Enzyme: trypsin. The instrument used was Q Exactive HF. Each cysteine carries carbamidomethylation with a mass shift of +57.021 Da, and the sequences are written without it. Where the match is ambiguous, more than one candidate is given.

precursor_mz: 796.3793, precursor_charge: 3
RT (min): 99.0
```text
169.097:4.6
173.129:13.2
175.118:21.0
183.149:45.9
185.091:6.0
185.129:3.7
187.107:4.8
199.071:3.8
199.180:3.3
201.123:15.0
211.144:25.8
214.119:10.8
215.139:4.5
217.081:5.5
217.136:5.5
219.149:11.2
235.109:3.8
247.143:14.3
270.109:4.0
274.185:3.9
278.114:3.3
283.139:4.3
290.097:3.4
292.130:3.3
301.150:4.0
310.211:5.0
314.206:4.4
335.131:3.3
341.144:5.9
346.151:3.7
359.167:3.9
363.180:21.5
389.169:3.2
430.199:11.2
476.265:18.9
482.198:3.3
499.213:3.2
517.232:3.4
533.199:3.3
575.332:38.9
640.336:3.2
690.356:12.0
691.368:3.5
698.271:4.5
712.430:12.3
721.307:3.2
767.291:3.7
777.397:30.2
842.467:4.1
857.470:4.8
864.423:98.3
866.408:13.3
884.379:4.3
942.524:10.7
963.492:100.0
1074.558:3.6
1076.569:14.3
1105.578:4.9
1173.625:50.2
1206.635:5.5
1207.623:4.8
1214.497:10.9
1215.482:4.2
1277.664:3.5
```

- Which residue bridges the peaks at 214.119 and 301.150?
  The interval measures 87.031 and matches serine (S), residue mass 87.032.

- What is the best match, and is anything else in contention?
  1) AAASESFGYNTDPIVSSDVIGMR - very strong

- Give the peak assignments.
  175.118 y1 +R | 363.180 y3 +GM | 476.265 y4 +I | 575.332 y5 +V | 690.356 y6 +D | 777.397 y7 +S | 864.423 y8 +S | 963.492 y9 +V | 1076.569 y10 +I | 1173.625 y11 +P | 214.119 b3 +AAA | 301.150 b4 +S | 430.199 b5 +E | 517.232 b6 +S | 721.307 b8 +FG | 884.379 b9 +Y | 1214.497 b12 +NTD | 346.151 y3-17 | 283.139 b4-18 | 499.213 b6-18 | 169.097 internal VS-18 | 183.149 internal PI-28 | 187.107 internal VS | 199.071 internal SE-18 | 211.144 internal PI | 217.081 internal SE | 235.109 internal SF | 278.114 internal YN | 290.097 internal SSD | 292.130 internal SFG | 310.211 internal PIV | 335.131 internal GYN | 389.169 internal VSSD | 482.198 internal FGYN | 691.368 y6 isotope | 1215.482 b12 isotope

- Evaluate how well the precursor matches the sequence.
  From the calculated m/z, 796.3776, an error of +2.1 ppm follows.

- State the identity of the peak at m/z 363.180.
  The ion at m/z 363.180 is y3, corresponding to the last 3 residues (GMR), charge 1+.